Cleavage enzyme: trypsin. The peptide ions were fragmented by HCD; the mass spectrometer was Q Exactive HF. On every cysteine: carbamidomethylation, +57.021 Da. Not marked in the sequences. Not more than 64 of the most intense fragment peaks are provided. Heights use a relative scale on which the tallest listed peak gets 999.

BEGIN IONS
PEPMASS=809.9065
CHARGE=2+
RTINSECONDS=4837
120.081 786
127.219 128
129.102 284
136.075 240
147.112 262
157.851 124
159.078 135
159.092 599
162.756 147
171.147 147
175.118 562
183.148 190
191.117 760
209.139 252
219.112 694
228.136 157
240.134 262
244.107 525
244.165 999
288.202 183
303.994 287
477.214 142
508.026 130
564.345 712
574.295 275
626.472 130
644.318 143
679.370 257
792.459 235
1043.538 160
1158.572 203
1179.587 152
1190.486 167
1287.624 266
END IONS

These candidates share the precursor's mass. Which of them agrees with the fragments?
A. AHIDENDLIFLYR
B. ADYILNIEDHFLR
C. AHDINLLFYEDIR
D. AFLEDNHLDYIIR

D, that is, AFLEDNHLDYIIR. Matched b and y ions by option: 1 for A, 3 for B, 2 for C and 9 for D.

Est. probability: 0.99
Peaks accounted for: 175.118 [y1], 288.202 [y2], 564.345 [y4], 679.370 [y5], 792.459 [y6], 1158.572 [y9], 1287.624 [y10], 644.318 [y10(2+)], 219.112 [b2], 191.117 [a2], 120.081 [imm F], 136.075 [imm Y]